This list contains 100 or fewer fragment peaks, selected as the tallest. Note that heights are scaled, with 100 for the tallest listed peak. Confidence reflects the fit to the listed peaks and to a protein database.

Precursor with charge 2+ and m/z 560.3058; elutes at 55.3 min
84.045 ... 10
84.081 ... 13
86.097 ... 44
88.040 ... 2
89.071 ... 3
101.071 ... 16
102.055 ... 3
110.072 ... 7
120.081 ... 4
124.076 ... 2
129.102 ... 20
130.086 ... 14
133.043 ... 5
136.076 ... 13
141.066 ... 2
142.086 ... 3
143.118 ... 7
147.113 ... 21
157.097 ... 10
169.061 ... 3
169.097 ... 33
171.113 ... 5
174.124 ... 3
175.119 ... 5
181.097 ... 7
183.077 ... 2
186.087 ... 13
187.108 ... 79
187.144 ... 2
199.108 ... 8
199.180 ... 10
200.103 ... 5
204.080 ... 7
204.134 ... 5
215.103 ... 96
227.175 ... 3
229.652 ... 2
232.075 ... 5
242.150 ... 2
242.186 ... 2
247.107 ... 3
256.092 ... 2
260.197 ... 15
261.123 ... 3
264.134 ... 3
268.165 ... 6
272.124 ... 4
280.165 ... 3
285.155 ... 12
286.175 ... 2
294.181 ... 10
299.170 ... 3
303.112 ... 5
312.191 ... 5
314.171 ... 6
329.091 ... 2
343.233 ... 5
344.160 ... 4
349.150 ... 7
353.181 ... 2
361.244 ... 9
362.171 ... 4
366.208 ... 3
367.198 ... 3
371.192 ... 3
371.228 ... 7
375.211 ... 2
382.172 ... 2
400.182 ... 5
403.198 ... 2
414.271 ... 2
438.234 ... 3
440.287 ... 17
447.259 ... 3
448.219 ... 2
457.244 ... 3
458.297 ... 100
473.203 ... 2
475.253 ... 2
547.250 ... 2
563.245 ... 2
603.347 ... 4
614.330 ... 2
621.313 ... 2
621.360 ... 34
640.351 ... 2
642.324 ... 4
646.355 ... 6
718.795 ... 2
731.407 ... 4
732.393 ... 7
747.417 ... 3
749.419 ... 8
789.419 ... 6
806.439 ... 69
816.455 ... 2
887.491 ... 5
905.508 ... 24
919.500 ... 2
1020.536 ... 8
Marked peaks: 147.11: y1, 260.20: y2, 361.24: y3, 458.30: y4, 621.36: y5, 749.42: y6, 375.21: y6^2, 806.44: y7, 905.51: y8, 1020.54: y9, 215.10: b2, 314.17: b3, 371.19: b4, 129.10: y1-18, 130.09: y1-17, 242.19: y2-18, 343.23: y3-18, 440.29: y4-18, 603.35: y5-18, 731.41: y6-18, 732.39: y6-17, 366.21: y6-18^2, 789.42: y7-17, 887.49: y8-18, 353.18: b4-18, 187.11: a2, 286.18: a3, 157.10: VG internal, 171.11: PT-28 internal, 181.10: PT-18 internal, 186.09: GQ internal, 199.11: PT internal, 261.12: YP internal, 272.12: DVG internal, 285.16: VGQ internal, 294.18: PTI-18 internal, 312.19: PTI internal, 344.16: YPT-18 internal, 349.15: GQY internal, 362.17: YPT internal, 400.18: DVGQ internal, 448.22: VGQY internal, 475.25: YPTI internal, 84.05: immonium Q-17, 84.08: immonium K-17, 86.10: immonium L/I, 88.04: immonium D, 101.07: immonium Q, 136.08: immonium Y
Peptide call: VDVGQYPTIK
ID confidence: firm
Modifications: none; Chemical formula: C51H82N12O16; Monoisotopic mass: 1118.5972 Da; Precursor error: -0.1 ppm; Intensity explained: 79%; Bond coverage: 9 of 9; Neutral mass: 1118.597 Da; Order taken from the database: none

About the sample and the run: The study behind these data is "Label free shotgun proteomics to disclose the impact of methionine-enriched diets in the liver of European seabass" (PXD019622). Organism(s): Dicentrarchus labrax. Cleavage enzyme: trypsin. The data come from Q Exactive.